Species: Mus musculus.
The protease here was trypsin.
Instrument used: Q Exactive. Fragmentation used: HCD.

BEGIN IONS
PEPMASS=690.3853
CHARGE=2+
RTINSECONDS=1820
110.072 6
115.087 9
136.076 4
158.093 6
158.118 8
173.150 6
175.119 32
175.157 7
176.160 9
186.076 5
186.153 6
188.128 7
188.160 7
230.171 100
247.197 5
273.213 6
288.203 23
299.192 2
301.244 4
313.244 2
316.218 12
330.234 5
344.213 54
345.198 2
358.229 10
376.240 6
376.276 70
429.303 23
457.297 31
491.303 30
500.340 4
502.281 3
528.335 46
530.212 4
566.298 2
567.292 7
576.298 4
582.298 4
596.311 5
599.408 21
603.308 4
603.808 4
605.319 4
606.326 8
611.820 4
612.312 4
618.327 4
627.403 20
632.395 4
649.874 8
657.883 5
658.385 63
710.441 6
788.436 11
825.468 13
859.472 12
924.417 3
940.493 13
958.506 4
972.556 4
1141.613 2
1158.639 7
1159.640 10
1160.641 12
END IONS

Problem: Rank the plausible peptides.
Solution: [+229.1629]-NLAVM[+15.9949]DDK[+229.1629]
Certainty: 0.99
Runners-up: none

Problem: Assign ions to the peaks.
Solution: intact tag = 230.171; a1+ = 316.218; b1+ = 344.213; y1+ = 376.276; a2+ = 429.303; b2+ = 457.297; y2+ = 491.303; a3+ = 500.340; b3+ = 528.335; a4+ = 599.408; y3+ = 606.326; b4+ = 627.403; precursor-CH4SO++ = 658.385; b5-CH4SO+ = 710.441; y5-CH4SO+ = 788.436; b6-CH4SO+ = 825.468; y6-CH4SO+ = 859.472; b7-CH4SO+ = 940.493; y7-CH4SO+ = 972.556

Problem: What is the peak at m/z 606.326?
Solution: The ion y3+ gives the peak at m/z 606.326; it corresponds to the last 3 residues (DDK), charge 1+.